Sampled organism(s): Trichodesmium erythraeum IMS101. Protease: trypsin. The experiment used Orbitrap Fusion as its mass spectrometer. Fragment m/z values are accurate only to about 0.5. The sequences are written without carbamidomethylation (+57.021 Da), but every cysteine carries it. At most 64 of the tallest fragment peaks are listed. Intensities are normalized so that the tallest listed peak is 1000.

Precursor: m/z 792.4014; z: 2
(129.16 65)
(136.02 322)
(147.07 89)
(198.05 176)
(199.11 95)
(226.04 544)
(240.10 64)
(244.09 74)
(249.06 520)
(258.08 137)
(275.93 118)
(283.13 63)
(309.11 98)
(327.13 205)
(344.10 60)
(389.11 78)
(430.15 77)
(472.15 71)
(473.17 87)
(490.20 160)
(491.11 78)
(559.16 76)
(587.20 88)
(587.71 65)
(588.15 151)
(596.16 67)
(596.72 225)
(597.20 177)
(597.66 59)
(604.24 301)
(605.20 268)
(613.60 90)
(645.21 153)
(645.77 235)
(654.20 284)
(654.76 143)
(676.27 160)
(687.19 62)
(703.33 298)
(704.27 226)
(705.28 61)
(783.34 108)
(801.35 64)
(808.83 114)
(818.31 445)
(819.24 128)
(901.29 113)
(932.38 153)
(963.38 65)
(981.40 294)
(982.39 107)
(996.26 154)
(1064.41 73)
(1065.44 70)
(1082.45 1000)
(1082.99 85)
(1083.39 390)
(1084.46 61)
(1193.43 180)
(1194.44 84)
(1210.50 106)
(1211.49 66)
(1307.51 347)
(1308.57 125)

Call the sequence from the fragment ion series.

In neutral form, the 2+ precursor at m/z 792.4014 has a mass of 1582.788 Da.

y ladder as read from the C-terminus, with water plus a proton (19.018) as the base:
y1 147.07: +128.05 = K/Q
y2 275.93: +128.86 = E
y3 389.11: +113.18 = L/I
y4 490.20: +101.09 = T
y5 604.24: +114.04 = N
y6 703.33: +99.09 = V
y7 818.31: +114.98 = D
y8 981.40: +163.09 = Y
y9 1082.45: +101.05 = T
y10 1210.50: +128.05 = K/Q
y11 1307.51: +97.01 = P
Subtract the last y ion from the whole peptide (MH+): 276.29 = a gap that fits E + F, or E + M(+15.99), or L/I + Y (order open)

These steps get as far as [276.29]P(K/Q)TYDVNTLE(K/Q), leaving the gaps open. Leu and Ile weigh the same, so both are written L.

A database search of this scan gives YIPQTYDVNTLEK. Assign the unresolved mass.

276.29 = YI (calculated 276.147)
Whole peptide: calculated 1582.788 Da, measured 1582.788.

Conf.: 99%
Marked peaks:
1082.45	y9+
249.06	a2+
818.31	y7+
1307.51	y11+
604.24	y5+
703.33	y6+
981.40	y8+
654.20	y11++
596.72	y10-H2O++
1193.43	y10-NH3+
490.20	y4+
645.21	y11-H2O++
258.08	y2-H2O+
819.24	y7+ M+1
275.93	y2+
783.34	prec-H2O++
982.39	y8+ M+1
1210.50	y10+
147.07	y1+
587.20	y5-NH3+
473.17	y4-NH3+
1194.44	y10-NH3+ M+1
389.11	y3+
1064.41	y9-H2O+
472.15	y4-H2O+
1211.49	y10+ M+1
129.16	y1-H2O+
801.35	y7-NH3+